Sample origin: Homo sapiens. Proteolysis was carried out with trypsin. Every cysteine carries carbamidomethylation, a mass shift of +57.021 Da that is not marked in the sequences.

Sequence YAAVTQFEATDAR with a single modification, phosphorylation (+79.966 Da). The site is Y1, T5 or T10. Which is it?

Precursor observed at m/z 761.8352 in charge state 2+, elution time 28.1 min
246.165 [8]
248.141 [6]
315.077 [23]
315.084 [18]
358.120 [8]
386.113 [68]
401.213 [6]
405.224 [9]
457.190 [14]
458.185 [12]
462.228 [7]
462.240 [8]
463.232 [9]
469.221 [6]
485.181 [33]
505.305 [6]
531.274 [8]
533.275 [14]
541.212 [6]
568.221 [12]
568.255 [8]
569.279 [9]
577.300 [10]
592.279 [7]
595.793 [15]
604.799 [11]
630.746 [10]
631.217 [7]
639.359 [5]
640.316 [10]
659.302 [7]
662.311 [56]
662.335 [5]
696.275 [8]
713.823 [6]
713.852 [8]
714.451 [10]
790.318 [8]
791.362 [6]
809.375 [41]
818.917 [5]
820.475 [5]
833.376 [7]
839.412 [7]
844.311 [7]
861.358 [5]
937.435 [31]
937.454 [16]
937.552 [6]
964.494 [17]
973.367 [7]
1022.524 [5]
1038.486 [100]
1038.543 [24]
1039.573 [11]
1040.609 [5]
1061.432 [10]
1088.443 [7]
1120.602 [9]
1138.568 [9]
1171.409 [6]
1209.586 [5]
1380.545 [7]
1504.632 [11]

The ions b3 at 386.113, b4 at 485.181 and y9 at 1038.486 fit Y1 and not T5. Supporting ion data: b3 at 386.113, y6 at 662.311 and y9 at 1038.486. Fit: Y1, not T10. Modified at Y1: Y(ph)AAVTQFEATDAR.

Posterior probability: 99%
Peaks accounted for: 315.077 (b2); 358.120 (a3); 386.113 (b3); 462.228 (y4); 469.221 (y8^2); 485.181 (b4); 533.275 (y5); 568.221 (b5-18); 569.279 (y10^2); 595.793 (y11-18^2); 604.799 (y11^2); 640.316 (y12^2); 662.311 (y6); 696.275 (b6-18); 791.362 (y7-18); 809.375 (y7); 861.358 (b7); 937.435 (y8); 973.367 (b8-17); 1038.486 (y9); 1061.432 (b9)